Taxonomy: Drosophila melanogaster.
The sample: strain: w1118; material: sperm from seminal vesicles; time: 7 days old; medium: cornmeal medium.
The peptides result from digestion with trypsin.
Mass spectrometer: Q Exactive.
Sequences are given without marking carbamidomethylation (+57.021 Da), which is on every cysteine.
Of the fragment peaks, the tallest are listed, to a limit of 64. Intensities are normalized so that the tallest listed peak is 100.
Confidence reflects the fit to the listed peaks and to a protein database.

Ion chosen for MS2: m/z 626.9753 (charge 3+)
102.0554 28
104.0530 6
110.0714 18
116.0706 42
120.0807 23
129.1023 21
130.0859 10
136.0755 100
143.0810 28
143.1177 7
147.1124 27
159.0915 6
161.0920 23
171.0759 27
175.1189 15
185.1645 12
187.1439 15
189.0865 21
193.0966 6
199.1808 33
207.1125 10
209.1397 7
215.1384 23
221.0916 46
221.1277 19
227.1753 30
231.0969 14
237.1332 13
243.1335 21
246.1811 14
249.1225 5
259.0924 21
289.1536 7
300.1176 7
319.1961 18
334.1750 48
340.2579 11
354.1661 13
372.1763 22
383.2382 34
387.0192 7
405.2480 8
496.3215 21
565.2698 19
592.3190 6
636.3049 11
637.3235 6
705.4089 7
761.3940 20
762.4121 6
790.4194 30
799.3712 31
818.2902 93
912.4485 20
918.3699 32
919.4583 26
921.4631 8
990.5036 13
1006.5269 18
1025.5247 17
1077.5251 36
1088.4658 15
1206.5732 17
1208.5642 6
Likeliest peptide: STEELLESAEYMIHVK
Probability: 0.99
Close rivals: n/a
Modified residues: none | Elemental formula: C82H131N19O29S | Monoisotopic mass: 1877.9081 Da | Precursor mass error: -2.1 ppm | Bond coverage: 10 of 15 | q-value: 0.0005 | Species: Drosophila melanogaster | Measured neutral mass: 1877.904 Da
Ions assigned: 102.0554 = immonium E, 104.0530 = immonium M, 110.0714 = immonium H, 129.1023 = y1-H2O, 130.0859 = y1-NH3, 136.0755 = immonium Y, 147.1124 = y1, 161.0920 = a2, 171.0759 = b2-H2O, 189.0865 = b2, 246.1811 = y2, 300.1176 = b3-H2O, 354.1661 = internal EEL-H2O, 372.1763 = internal EEL, 383.2382 = y3, 496.3215 = y4, 790.4194 = y6, 919.4583 = y7, 990.5036 = y8, 1077.5251 = y9, 1206.5732 = y10
Likely also present: LLLLYAENFR (2+, m/z 626.36): 175.1189 = y1, 227.1753 = b2, 340.2579 = b3, 565.2698 = y4, 636.3049 = y5, 799.3712 = y6, 912.4485 = y7